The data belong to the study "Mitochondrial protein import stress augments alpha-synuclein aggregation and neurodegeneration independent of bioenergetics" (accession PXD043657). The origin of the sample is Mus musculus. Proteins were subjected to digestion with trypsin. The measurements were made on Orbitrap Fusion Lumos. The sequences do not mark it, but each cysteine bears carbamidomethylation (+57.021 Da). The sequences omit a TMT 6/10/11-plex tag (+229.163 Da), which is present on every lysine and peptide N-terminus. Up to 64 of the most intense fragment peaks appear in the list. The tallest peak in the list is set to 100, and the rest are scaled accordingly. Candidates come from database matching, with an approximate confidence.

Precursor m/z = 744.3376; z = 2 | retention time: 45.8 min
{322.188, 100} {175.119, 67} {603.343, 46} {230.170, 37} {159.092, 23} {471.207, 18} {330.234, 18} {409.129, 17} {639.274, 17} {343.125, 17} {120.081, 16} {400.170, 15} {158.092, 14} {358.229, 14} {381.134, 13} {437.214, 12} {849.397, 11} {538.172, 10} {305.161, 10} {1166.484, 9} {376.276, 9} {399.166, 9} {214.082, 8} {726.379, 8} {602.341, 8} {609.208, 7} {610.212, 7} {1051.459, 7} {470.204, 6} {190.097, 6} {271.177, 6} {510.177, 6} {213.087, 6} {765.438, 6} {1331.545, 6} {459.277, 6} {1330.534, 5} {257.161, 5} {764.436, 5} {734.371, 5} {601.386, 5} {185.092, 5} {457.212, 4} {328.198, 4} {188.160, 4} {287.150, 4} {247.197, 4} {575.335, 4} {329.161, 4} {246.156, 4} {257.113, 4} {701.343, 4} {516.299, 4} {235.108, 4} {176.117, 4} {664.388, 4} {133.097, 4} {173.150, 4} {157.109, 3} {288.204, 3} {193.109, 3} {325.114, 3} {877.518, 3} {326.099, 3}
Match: QTGSMDSDDFR
Posterior probability: 0.99
PTMs: only the fixed ones; Chemical formula: C57[13C]4H95N16[15N]O24S; Calculated mass: 1486.6561 Da; Error: +3.0 ppm; Share of listed intensity explained: 49%; Bond coverage: 8 of 10; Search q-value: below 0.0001; Stretches of unproven order: S4-M5, S7-D8
Annotated peaks:
| m/z | ion |
|---|---|
| 120.081 | imm F |
| 157.109 | y1-H2O |
| 158.092 | y1-NH3 |
| 175.119 | y1 |
| 230.170 | intact tag |
| 305.161 | y2-NH3 |
| 322.188 | y2 |
| 330.234 | a1 |
| 358.229 | b1 |
| 437.214 | y3 |
| 459.277 | b2 |
| 516.299 | b3 |
| 639.274 | y5 |
| 734.371 | b5 |
| 849.397 | b6 |
| 1051.459 | b8 |
| 1166.484 | b9 |